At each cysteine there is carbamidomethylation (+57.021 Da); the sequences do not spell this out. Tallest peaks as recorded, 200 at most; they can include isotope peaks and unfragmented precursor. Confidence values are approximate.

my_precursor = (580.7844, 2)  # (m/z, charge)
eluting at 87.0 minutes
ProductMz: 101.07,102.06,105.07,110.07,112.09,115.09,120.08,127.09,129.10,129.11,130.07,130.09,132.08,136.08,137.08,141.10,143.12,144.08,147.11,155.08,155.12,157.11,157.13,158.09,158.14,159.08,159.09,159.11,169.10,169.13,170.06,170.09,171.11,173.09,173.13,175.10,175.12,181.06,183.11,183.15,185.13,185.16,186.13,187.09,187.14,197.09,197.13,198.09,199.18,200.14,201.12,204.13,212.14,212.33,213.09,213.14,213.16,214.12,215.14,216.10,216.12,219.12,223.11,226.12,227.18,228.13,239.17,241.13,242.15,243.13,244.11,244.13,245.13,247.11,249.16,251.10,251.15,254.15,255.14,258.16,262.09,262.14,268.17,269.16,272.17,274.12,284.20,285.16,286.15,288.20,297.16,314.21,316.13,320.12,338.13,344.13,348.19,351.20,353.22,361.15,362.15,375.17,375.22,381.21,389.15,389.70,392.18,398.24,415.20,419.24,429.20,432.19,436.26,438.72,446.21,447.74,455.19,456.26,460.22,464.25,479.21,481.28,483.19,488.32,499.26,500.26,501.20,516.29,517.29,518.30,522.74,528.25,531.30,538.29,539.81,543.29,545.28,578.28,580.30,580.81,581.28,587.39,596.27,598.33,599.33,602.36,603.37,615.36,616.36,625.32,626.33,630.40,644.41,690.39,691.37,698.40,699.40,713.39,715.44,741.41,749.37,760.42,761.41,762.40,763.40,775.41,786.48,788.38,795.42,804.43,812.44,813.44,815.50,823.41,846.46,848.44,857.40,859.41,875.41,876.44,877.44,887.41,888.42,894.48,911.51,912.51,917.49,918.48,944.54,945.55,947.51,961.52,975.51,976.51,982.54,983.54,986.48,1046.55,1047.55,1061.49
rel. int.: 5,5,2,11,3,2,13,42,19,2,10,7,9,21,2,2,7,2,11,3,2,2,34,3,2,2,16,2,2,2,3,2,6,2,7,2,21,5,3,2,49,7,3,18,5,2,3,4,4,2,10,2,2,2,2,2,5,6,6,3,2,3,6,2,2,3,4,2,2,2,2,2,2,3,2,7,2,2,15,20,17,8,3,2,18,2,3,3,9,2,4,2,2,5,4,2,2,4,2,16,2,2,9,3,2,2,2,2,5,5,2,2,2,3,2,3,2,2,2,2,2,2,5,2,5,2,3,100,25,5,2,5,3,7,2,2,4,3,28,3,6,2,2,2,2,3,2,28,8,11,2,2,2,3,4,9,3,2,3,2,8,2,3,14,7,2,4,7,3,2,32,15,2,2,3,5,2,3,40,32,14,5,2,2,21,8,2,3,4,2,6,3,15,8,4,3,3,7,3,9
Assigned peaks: 147.11 is y1 +K | 262.14 is y2 +D | 375.22 is y3 +L | 538.29 is y4 +Y | 625.32 is y5 +S | 788.38 is y6 +Y | 875.41 is y7 +S | 1061.49 is y8 +W | 286.15 is b2 +VW | 129.10 is y1-H2O | 130.09 is y1-NH3 | 244.13 is y2-H2O | 857.40 is y7-H2O | 429.20 is y7-H2O++ | 522.74 is y8-NH3++ | 258.16 is a2 | 136.08 is immonium Y | 159.09 is immonium W | 137.08 is immonium Y isotope | 626.33 is y5 isotope
Peptide call: VWSYSYLDK, 99%
Molecular formula: C56H77N11O16
Monoisotopic mass: 1159.5550 Da
Precursor error: -0.6 ppm
Share of listed intensity explained: 16%
Bonds covered: 8 of 8
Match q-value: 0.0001
Protein match: Teneurin-2 (Tenm2, Q9WTS5)
Residues: 1921-1929
Protein's organism: Mus musculus
Order not fixed by the main ion series: none

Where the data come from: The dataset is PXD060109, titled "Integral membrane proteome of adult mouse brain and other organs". The sample derives from Mus musculus. Conditions of this sample: genotype: wild type; material: forebrain; extract: integral membrane fraction (carbonate-extracted); time: adult. Proteins were digested with trypsin.